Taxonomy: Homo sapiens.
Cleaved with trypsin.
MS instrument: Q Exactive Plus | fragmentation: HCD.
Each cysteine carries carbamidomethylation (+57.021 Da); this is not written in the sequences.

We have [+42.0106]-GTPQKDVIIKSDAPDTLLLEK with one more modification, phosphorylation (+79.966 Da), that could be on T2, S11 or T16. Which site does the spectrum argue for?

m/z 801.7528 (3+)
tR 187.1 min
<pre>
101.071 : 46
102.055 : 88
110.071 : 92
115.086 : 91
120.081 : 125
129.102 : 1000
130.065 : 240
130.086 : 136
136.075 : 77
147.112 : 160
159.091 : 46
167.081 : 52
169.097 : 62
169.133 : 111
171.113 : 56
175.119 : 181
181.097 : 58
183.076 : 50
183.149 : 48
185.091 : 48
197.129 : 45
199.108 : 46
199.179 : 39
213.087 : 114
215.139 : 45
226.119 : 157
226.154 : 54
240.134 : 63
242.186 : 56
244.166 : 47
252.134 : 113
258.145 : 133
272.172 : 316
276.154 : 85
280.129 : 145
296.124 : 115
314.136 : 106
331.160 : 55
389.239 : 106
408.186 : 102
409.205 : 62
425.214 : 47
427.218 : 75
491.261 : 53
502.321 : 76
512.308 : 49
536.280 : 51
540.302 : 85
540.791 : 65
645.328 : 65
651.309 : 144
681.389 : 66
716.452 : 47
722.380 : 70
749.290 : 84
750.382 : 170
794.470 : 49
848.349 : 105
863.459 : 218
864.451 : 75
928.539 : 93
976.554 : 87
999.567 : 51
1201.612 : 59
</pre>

Site assignment: T2 ([+42.0106]-GT[+79.9663]PQKDVIIKSDAPDTLLLEK). Evidence: b_6 at 749.290, b_7 at 848.349 and y_11 at 1201.612. Fits T2. Does not fit S11. On the basis of b_6 at 749.290, b_7 at 848.349 and y_8 at 928.539, the site that fits is T2, not T16.

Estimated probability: 0.99
Interpreted peaks:
- imm(Q), 101.071
- imm(E), 102.055
- y_1-18, 129.102
- y_1-17, 130.086
- y_1, 147.112
- b_2-98, 183.076
- y_2-18, 258.145
- y_2, 276.154
- b_3-98, 280.129
- internal PDT-18, 296.124
- internal PDT, 314.136
- internal KSD, 331.160
- y_3, 389.239
- b_4-98, 408.186
- internal PDTL, 427.218
- y_4, 502.321
- b_5-98, 536.280
- internal PDTLL, 540.302
- b_11^2, 645.328
- b_6-98, 651.309
- internal PQKDVI, 681.389
- y_6, 716.452
- b_6, 749.290
- b_7-98, 750.382
- b_7, 848.349
- b_8-98, 863.459
- y_8, 928.539
- b_9-98, 976.554
- y_9, 999.567
- y_11, 1201.612